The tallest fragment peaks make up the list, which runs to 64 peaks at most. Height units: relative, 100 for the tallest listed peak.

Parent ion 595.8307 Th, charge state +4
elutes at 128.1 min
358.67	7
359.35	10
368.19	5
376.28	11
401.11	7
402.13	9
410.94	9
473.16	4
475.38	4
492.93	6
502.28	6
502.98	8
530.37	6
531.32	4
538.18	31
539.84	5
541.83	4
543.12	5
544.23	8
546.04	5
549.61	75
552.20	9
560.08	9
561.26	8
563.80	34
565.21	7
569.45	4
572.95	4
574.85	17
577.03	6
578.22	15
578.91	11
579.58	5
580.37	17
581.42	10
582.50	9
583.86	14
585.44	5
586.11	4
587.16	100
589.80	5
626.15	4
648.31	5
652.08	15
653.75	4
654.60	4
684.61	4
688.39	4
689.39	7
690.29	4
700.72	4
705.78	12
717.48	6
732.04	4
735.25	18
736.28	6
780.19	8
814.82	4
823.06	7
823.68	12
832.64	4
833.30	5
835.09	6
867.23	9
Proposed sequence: (+229.16)-IM(+15.99)ASSPDMDLATVSALRK(+229.16)
Assignment confidence: very strong
PTMs: a TMT 6/10/11-plex tag on the N-terminus, oxidation on M2 and a TMT 6/10/11-plex tag on K18; Mass error: +1.2 ppm; Backbone bonds with an ion: 5 of 17; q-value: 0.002; From protein: Pyrroline-5-carboxylate reductase 1, mitochondrial (PYCR1, P32322); Residues: 30-47; Observed mass: 2379.294 Da; Residues whose order the peaks leave open: I1-S4, P6-M8, D9-L10, A11-R17
Matched peaks: y13^3+ at 549.61 | y8^2+ at 538.18 | b5 at 735.25 | y10^2+ at 652.08 | y13^2+ at 823.68 | y1 at 376.28 | y14^2+ at 867.23 | b5 isotope at 736.28 | b4 at 648.31

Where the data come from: Taxonomy: Homo sapiens. The sample: run type: fraction series; material: hiPSC-derived pancreatic endocrine cells and adult pancreatic islets (mixed in TMT pool); extract: basic pH reversed-phase peptide fraction. Protease used: trypsin. Instrument: Orbitrap Fusion, CID. Expect fragment mass errors of up to 0.5 m/z.